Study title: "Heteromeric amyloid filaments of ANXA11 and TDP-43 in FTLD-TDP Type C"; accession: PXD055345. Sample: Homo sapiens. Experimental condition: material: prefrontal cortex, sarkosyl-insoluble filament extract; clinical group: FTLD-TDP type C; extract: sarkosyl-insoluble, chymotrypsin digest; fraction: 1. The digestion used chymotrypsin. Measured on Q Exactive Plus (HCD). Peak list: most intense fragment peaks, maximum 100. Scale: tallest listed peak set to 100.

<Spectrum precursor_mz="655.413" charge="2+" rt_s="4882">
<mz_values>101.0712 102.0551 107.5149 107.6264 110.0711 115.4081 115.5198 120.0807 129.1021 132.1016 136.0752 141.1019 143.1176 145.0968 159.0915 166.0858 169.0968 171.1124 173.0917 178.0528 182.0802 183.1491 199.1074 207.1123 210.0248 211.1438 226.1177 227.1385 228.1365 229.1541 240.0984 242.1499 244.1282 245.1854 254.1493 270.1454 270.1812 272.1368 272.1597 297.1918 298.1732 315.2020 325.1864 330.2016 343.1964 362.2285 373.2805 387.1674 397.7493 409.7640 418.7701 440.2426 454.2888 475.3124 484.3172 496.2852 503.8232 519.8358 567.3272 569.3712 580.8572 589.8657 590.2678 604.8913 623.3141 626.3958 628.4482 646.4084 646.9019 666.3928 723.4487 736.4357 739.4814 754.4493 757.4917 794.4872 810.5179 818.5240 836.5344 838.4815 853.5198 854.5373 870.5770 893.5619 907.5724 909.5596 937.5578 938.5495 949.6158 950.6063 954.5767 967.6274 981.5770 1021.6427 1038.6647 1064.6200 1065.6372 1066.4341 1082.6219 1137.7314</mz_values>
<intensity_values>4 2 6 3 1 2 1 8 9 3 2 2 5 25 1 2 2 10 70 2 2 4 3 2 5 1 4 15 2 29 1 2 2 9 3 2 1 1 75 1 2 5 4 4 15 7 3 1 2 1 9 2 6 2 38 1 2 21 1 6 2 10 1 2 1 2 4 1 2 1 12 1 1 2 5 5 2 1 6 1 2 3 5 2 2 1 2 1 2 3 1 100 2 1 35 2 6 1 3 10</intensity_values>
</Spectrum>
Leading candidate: TAVAPIERVKLL
Estimated probability: 0.99
Modifications: none
Elemental formula: C60H108N16O16
Share of listed intensity explained: 72%
Backbone bonds with an ion: 11 of 11
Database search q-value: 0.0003
Specificity: one end was not made by the enzyme
Explained peaks: 967.6274 is y8; 272.1597 is b3; 173.0917 is b2; 484.3172 is y8²⁺; 1038.6647 is y9; 145.0968 is a2; 519.8358 is y9²⁺; 343.1964 is b4; 723.4487 is internal-PIERVK; 1137.7314 is y10; 589.8657 is b11²⁺; 171.1124 is internal-AV; 245.1854 is y2; 1065.6372 is b10; 569.3712 is y10²⁺; 143.1176 is internal-AV-CO; 757.4917 is y6; 315.2020 is a4; 870.5770 is y7; 628.4482 is y5; 325.1864 is b4-H2O; 183.1491 is internal-PI-CO; 373.2805 is y3; 254.1493 is b3-H2O; 132.1016 is y1; 950.6063 is y8-NH3; 242.1499 is internal-AVA; 169.0968 is internal-AP; 475.3124 is y8-H2O²⁺; 604.8913 is y11²⁺; 141.1019 is internal-AP-CO; 646.9019 is p-NH3²⁺; 949.6158 is y8-H2O; 102.0551 is imm E; 580.8572 is b11-H2O²⁺; 211.1438 is internal-PI; 1021.6427 is y9-NH3; 739.4814 is y6-H2O; 496.2852 is internal-PIER; 646.4084 is p-H2O²⁺; 838.4815 is b8